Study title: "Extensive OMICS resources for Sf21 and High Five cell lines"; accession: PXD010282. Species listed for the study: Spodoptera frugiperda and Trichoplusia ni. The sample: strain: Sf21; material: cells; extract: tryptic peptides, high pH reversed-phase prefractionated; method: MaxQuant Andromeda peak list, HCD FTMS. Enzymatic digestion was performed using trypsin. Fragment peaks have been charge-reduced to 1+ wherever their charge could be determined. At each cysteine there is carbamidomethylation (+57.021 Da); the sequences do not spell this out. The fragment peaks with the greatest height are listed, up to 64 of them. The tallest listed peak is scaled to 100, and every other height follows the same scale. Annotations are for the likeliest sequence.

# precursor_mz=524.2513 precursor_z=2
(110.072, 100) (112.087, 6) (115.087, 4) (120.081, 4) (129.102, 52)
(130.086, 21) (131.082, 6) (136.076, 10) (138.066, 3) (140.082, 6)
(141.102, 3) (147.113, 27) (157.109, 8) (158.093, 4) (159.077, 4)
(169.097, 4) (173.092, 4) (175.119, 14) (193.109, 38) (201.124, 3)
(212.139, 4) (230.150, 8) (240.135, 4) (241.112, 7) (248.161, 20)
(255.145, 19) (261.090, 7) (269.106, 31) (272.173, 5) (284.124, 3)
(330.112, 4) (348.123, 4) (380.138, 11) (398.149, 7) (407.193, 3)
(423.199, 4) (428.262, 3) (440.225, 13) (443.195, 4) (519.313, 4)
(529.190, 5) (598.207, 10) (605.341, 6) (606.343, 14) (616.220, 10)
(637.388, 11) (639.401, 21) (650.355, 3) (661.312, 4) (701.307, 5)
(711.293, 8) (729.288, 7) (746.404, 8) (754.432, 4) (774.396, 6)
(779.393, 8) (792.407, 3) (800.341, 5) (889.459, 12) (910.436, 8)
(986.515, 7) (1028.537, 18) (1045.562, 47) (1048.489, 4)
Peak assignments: immonium H (110.07), y1-H2O (129.10), b2 (269.11), y1 (147.11), y1-NH3 (130.09), y2 (248.16), b3-H2O (380.14), b5 (616.22), b5-H2O (598.21), y8 (910.44), y2-H2O (230.15), y7 (779.39), b6-H2O (711.29), ME internal (261.09), a2 (241.11), b3 (398.15), b7 (800.34), b4 (529.19), AT internal (173.09), EMS internal (348.12), y5 (519.31), EMS-H2O internal (330.11), SL internal (201.12), y6 (650.36)
ID: HMEMSLATK [almost certain]
Monoisotopic mass: 1046.4889 Da
Share of listed intensity explained: 51%
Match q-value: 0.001